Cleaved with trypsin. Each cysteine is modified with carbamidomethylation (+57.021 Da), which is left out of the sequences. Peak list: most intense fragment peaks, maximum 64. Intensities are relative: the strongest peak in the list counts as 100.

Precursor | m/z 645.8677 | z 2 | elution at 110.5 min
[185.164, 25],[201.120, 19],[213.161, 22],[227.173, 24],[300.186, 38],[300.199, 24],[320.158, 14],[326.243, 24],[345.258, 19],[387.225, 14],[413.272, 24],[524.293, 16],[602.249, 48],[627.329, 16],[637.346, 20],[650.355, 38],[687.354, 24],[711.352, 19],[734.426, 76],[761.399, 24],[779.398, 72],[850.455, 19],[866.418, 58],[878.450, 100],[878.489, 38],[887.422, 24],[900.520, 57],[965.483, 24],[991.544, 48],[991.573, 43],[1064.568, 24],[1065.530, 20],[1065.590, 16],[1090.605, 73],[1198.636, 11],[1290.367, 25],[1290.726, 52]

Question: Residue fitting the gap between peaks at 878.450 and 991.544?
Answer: The residue mass of leucine or isoleucine (L/I) is 113.084, which matches the gap of 113.094.

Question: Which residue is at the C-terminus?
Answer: Residue: lysine (K).

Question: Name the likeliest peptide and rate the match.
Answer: SIVIVEENFLK (0.99)

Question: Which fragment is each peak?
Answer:
m/z 878.450: y7+
m/z 1090.605: y9+
m/z 779.398: y6+
m/z 1290.726: prec+
m/z 991.544: y8+
m/z 650.355: y5+
m/z 300.186: b3+
m/z 326.243: int(IVI)
m/z 413.272: b4+
m/z 637.346: prec-NH3++
m/z 201.120: b2+

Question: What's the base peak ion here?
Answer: Ion: y7+. m/z: 878.450. Corresponds to the last 7 residues (VEENFLK), charge 1+.

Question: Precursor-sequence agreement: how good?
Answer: The computed m/z is 645.8688; the error is therefore -1.7 ppm.

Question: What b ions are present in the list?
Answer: b2, b3 and b4.